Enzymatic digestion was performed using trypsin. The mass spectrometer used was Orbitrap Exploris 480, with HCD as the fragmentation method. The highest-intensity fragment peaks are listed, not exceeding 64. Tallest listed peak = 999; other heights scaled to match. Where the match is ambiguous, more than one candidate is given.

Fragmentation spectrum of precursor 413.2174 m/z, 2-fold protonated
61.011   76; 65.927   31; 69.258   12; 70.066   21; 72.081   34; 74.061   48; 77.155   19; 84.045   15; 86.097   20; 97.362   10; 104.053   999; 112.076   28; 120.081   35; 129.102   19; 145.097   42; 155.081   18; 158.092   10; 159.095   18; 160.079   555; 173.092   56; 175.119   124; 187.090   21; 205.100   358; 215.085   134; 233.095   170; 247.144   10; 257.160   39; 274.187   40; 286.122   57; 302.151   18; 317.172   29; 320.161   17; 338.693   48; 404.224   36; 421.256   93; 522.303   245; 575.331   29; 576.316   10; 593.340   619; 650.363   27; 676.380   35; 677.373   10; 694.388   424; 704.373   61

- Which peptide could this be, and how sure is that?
  MTATFVR (confidence 0.99)

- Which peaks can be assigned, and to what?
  {"y1": 175.119, "y2": 274.187, "y3": 421.256, "y4": 522.303, "y5": 593.340, "y6": 694.388, "b2": 233.095, "y1-NH3": 158.092, "y2-NH3": 257.160, "y5-H2O": 575.331, "y5-NH3": 576.316, "y6-H2O": 676.380, "y6-H2O++": 338.693, "b2-H2O": 215.085, "b3-H2O": 286.122, "a2": 205.100, "TA-CO internal": 145.097, "TA-H2O internal": 155.081, "TA internal": 173.092, "FV internal": 247.144, "ATF-H2O internal": 302.151, "ATF internal": 320.161, "imm. V": 72.081, "imm. T": 74.061, "imm. M": 104.053, "imm. F": 120.081}

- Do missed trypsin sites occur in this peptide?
  None.

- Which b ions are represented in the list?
  b2.